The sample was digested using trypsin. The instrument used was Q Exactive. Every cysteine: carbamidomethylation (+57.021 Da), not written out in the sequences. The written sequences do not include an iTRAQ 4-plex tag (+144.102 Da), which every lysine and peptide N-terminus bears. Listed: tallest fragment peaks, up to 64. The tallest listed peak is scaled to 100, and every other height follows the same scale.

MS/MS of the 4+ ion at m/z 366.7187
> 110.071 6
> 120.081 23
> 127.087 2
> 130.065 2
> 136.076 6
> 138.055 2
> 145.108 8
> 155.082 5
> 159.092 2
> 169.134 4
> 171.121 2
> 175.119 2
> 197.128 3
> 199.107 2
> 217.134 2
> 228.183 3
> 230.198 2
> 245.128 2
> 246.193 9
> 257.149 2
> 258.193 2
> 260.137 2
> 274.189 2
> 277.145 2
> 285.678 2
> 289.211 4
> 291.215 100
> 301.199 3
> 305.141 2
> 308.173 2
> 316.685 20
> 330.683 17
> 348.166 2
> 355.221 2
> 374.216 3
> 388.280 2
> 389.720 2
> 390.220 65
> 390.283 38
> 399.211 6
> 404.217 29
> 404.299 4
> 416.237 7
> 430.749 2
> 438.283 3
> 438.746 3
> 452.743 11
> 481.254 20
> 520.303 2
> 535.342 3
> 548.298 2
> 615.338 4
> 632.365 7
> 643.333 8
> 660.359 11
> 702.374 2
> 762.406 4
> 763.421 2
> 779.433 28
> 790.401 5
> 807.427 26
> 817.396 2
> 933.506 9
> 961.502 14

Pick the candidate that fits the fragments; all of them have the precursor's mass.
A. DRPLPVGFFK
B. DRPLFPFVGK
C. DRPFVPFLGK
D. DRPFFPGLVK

D - DRPFFPGLVK.

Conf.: confident
Labelled peaks:
mz,ion
120.081,Imm-F
127.087,PG-CO internal
145.108,whole tag
155.082,PG internal
217.134,PF-CO internal
245.128,PF internal
257.149,b_3++
260.137,b_1
274.189,y_1-NH3
291.215,y_1
330.683,b_4++
390.283,y_2
399.211,b_2-NH3
404.217,b_5++
416.237,b_2
452.743,b_6++
481.254,b_7++
548.298,RPFF internal
632.365,a_4
643.333,b_4-NH3
660.359,b_4
779.433,a_5
790.401,b_5-NH3
807.427,b_5
933.506,a_7
961.502,b_7